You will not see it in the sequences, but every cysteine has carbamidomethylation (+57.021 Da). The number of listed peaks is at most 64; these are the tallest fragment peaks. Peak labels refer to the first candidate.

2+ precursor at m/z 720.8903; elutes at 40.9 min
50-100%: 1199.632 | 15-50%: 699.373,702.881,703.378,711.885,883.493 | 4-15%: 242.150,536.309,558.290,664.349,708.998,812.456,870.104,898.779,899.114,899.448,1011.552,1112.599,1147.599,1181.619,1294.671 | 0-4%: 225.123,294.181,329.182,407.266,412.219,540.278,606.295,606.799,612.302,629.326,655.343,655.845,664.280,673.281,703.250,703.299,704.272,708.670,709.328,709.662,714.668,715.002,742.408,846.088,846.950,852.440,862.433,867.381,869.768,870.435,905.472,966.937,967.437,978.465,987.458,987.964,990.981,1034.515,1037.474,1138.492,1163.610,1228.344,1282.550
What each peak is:
294.18	y2 +FK
407.27	y3 +L
536.31	y4 +E
699.37	y5 +Y
812.46	y6 +L
883.49	y7 +A
1011.55	y8 +Q
1112.60	y9 +T
1199.63	y10 +S
664.35	y11 2+ +Q
242.15	b2 +IQ
329.18	b3 +S
558.29	b5 +TQ
629.33	b6 +A
742.41	b7 +L
905.47	b8 +Y
1034.52	b9 +E
1147.60	b10 +L
1294.67	b11 +F
1181.62	y10-H2O
655.34	y11-H2O 2+
225.12	b2-NH3
412.22	b4-H2O
540.28	b5-H2O
612.30	b6-NH3
711.89	prec-H2O 2+
655.85	y11-H2O 2+ M+1
Best match: IQSTQALYELFK (confident, 99%)
PTMs: none; Molecular formula: C67H105N15O20; Monoisotopic mass: 1439.7660 Da; Mass error: +0.0 ppm; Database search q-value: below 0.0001

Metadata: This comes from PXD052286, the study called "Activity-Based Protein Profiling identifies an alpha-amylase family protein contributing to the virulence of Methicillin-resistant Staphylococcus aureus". Material from Staphylococcus aureus was analysed. Recorded for this sample: strain: USA300 JE2; material: cells; medium: tryptic soy agar with 100 mM MgCl2; time: 24 h growth; extract: streptavidin enrichment of probe-labelled proteins. Protease: trypsin. Acquisition details: instrument LTQ Orbitrap, fragmentation CID.